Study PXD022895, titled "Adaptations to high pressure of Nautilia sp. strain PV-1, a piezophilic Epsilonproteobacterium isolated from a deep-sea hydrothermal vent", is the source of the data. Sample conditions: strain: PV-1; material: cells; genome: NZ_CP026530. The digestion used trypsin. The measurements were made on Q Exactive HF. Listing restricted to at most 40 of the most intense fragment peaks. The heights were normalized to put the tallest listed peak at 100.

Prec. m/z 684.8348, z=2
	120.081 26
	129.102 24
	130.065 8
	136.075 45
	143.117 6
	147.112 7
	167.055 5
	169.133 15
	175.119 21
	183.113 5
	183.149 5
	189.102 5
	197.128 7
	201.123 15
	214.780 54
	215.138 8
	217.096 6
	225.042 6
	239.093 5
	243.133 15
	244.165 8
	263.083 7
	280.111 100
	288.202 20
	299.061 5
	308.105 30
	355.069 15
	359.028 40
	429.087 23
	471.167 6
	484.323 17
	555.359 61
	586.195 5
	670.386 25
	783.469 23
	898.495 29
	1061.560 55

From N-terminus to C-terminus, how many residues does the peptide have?
11 residues in total.

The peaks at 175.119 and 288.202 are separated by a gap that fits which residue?
They sit 113.083 apart, and that matches leucine or isoleucine (L/I) (residue mass 113.084).

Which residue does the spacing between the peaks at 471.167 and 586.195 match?
The separation is 115.028, consistent with aspartate (D) at residue mass 115.027.

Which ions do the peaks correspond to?
| m/z | ion |
|---|---|
| 175.119 | y1 +R |
| 288.202 | y2 +L |
| 484.323 | y4 +PV |
| 555.359 | y5 +A |
| 670.386 | y6 +D |
| 783.469 | y7 +L |
| 898.495 | y8 +D |
| 1061.560 | y9 +Y |
| 308.105 | b2 +C[+57.0215]F |
| 471.167 | b3 +Y |
| 586.195 | b4 +D |
| 280.111 | a2 |
| 169.133 | internal PV-CO |
| 197.128 | internal PV |
| 120.081 | Imm-F |
| 136.075 | Imm-Y |

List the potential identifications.
C[+57.0215]FYDLDAPVLR
ID confidence: firm, 99%

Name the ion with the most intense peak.
m/z 280.111 is identified as a2, representing the first 2 residues (CF), charge 1+, minus CO.

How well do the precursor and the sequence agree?
The calculated value is m/z 684.8345, and the resulting error is +0.5 ppm.

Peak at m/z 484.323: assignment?
m/z 484.323 is due to y4, that is, the last 4 residues (PVLR), charge 1+.